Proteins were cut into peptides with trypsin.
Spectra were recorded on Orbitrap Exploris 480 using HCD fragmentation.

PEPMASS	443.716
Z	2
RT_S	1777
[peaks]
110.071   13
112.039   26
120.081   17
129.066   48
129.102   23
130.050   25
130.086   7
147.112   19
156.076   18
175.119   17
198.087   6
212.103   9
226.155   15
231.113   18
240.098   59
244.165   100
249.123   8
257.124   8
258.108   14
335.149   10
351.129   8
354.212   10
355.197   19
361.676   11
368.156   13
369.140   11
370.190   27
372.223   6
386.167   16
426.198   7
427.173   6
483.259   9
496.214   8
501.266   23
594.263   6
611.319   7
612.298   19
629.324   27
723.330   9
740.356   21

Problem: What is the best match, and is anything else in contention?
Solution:
- (ac)-SQQEQPK [99%]

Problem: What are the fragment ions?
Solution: 129.102: y1-18; 130.050: b1; 130.086: y1-17; 147.112: y1; 226.155: y2-18; 240.098: b2-18; 244.165: y2; 257.124: internal-QQ; 258.108: b2; 354.212: y3-18; 355.197: y3-17; 368.156: b3-18; 369.140: b3-17; 370.190: y6-18^2+; 372.223: y3; 386.167: b3; 483.259: y4-18; 501.266: y4; 611.319: y5-18; 612.298: y5-17; 629.324: y5; 740.356: y6-17

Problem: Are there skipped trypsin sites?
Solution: There are none.

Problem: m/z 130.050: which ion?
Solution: The peak at m/z 130.050 comes from b1, that is, the first residue (S), charge 1+.

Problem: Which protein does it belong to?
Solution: SMP domain-containing protein (HID58_011651, A0ABQ8DYU9, Brassica napus), residues 2 to 8 (other genes whose proteins hold it: 3).

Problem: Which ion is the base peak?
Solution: Ion y2 is the peak at m/z 244.165: the last 2 residues (PK), charge 1+.